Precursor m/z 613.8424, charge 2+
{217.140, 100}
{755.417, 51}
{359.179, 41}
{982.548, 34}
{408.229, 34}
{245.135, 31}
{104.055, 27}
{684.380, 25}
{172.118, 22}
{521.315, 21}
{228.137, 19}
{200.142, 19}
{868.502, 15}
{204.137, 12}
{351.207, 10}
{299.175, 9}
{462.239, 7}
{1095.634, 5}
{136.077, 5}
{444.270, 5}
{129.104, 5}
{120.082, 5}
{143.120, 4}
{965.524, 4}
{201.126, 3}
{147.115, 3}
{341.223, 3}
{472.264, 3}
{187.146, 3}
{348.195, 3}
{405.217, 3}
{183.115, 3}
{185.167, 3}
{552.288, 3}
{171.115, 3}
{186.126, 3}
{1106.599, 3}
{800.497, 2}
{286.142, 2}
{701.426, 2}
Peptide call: MLNIAYIGFGK [0.99]
Monoisotopic mass: 1225.6529 Da
Error: +14.1 ppm
Observed mass: 1225.670 Da
Assignments:
{217.140, 100} (a2)
{755.417, 51} (y7)
{359.179, 41} (b3)
{982.548, 34} (y9)
{408.229, 34} (y4)
{245.135, 31} (b2)
{104.055, 27} (immonium M)
{684.380, 25} (y6)
{172.118, 22} (n/a)
{521.315, 21} (y5)
{228.137, 19} (int. LN)
{200.142, 19} (int. LN-CO)
{868.502, 15} (y8)
{204.137, 12} (y2)
{351.207, 10} (y3)
{299.175, 9} (int. NIA)
{462.239, 7} (int. NIAY)
{1095.634, 5} (y10)
{136.077, 5} (immonium Y)
{444.270, 5} (a4)
{129.104, 5} (y1-H2O)
{120.082, 5} (immonium F)
{143.120, 4} (int. IG-CO)
{965.524, 4} (y9-NH3)
{201.126, 3} (n/a)
{147.115, 3} (y1)
{341.223, 3} (int. LNI)
{472.264, 3} (b4)
{187.146, 3} (n/a)
{348.195, 3} (int. IAY)
{405.217, 3} (int. AYIG)
{183.115, 3} (n/a)
{185.167, 3} (n/a)
{552.288, 3} (n/a)
{171.115, 3} (int. IG)
{186.126, 3} (y2-H2O)
{1106.599, 3} (n/a)
{800.497, 2} (n/a)
{286.142, 2} (n/a)
{701.426, 2} (n/a)

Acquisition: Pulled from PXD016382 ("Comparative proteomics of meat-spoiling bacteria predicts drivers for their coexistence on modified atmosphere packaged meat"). Conditions of this sample: material: bacterial cells; medium: meat simulation medium; time: exponential growth phase. Cleaved with trypsin. The instrument was Q Exactive HF-X, and the fragmentation method was HCD.